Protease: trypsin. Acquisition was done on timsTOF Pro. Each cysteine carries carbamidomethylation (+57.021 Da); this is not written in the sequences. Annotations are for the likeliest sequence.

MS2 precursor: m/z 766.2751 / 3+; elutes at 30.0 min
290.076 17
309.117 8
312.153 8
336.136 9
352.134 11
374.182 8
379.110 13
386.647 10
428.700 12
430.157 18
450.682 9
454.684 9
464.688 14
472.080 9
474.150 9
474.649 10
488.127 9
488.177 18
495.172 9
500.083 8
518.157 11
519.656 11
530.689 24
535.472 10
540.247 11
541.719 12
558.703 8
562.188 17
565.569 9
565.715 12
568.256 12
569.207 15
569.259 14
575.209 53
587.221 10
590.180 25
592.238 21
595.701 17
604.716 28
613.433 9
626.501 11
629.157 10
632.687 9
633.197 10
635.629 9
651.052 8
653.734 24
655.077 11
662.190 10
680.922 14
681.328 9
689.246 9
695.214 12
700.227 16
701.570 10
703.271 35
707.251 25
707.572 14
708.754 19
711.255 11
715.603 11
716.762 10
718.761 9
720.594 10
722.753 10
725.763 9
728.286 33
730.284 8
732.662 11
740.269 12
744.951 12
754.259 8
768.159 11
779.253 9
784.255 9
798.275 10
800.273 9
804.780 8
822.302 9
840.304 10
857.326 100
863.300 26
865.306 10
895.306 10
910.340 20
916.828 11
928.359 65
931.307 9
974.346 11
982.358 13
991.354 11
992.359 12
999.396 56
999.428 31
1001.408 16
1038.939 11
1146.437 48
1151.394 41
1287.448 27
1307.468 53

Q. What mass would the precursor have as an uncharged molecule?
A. From (m/z − 1.00728) × 3 we get 2295.803 Da.

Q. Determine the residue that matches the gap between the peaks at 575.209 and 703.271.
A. Gap 128.062: glutamine (Q), residue mass 128.059.

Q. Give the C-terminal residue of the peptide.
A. K, lysine.

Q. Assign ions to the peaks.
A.
| m/z | ion |
|---|---|
| 379.110 | internal CM(ox)A |
| 430.157 | internal EGDQ |
| 464.688 | y7++ |
| 568.256 | y4 |
| 575.209 | b5 |
| 653.734 | y10++ |
| 703.271 | b6 |
| 708.754 | y11-H2O++ |
| 711.255 | y5-NH3 |
| 728.286 | y5 |
| 840.304 | y6-NH3 |
| 857.326 | y6 |
| 863.300 | b7 |
| 910.340 | y7-H2O |
| 928.359 | y7 |
| 974.346 | b8-NH3 |
| 982.358 | y8-NH3 |
| 991.354 | b8 |
| 992.359 | b8 M+1 |
| 999.396 | y8 |
| 1146.437 | y9 |
| 1151.394 | b9 |

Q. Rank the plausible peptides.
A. LCEGDQCQCM(ox)AAECCNFK
Est. probability: 0.99